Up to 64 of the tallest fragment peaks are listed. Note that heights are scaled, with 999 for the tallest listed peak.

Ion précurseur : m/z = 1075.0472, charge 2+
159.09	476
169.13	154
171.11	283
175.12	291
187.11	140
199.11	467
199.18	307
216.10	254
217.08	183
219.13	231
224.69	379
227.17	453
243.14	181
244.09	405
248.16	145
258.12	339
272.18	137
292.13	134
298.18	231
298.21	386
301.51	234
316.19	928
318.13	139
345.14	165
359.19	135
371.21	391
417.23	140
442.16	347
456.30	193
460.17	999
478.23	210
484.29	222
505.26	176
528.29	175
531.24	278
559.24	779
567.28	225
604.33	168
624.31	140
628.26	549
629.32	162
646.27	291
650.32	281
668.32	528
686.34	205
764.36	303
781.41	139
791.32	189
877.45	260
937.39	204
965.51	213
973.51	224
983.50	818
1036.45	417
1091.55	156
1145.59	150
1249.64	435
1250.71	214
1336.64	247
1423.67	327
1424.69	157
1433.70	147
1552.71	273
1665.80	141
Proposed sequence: LLAWLESSGTDVLC[+57.0215]VQETK
Match probability: 99%
Close rivals: n/a
Modified residues: carbamidomethylation on C14; Chemical formula: C94H153N23O32S; Calculated mass: 2148.0773 Da; Intensity explained: 26%; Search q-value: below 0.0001; Measured neutral mass: 2148.080 Da; Stretches of unproven order: S8-T10, D11-V12, Q16-E17, T18-K19
Matched peaks:
ion	m/z
immonium W	159.09
a2	199.18
b2	227.17
y2	248.16
b3	298.21
y3-H2O	359.19
int. LAW	371.21
a4	456.30
b4	484.29
y4	505.26
y5	604.33
y6	764.36
y7	877.45
y9	1091.55
y12	1336.64
y13	1423.67
y14	1552.71
y15	1665.80

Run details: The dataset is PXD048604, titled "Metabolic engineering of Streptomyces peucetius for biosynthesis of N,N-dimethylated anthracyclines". Sample from Streptomyces peucetius subsp. caesius. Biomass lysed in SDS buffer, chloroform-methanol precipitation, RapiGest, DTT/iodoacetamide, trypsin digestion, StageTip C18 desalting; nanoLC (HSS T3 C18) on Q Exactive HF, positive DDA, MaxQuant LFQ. Proteolytic enzyme: trypsin. Spectra were recorded on Q Exactive HF using HCD fragmentation.